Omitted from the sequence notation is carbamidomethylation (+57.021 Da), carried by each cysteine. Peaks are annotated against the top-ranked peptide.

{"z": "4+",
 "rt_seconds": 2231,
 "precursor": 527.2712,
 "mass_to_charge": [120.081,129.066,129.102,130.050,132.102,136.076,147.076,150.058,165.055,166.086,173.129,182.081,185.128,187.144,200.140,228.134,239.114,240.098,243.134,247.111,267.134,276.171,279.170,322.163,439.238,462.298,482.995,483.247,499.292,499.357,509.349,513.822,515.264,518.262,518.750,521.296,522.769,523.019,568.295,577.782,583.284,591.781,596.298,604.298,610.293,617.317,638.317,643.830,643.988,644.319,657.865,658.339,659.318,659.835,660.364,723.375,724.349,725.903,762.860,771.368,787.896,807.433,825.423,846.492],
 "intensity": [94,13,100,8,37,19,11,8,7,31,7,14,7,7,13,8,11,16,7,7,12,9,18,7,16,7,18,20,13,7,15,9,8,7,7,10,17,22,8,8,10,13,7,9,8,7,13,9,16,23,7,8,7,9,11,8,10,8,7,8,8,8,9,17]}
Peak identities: 120.081: F immonium; 132.102: y1+; 239.114: b2-H2O+; 240.098: b2-NH3+; 279.170: y2+; 322.163: b5-H2O++; 515.264: b4-NH3+; 522.769: prec-H2O++++; 523.019: prec-NH3++++; 568.295: y15+++; 591.781: b10-H2O++; 617.317: y16+++; 723.375: y13++; 762.860: b13-NH3++; 771.368: b13++; 787.896: y14++; 807.433: y7+
Suggested sequence: QQFKESDLSHVQNKSAFL
Posterior probability: 90%
PTMs: none
Calculated monoisotopic mass: 2105.0542 Da
Mass error: +0.7 ppm
Cleavages seen: 8 of 17
Organism: Homo sapiens
Observed mass: 2105.056 Da

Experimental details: The biological source of the sample is Homo sapiens. The sample: strain: HEK 293T; extract: chymotrypsin digest. Digestion protease: chymotrypsin. The spectra come from Q Exactive, and fragmentation was by HCD.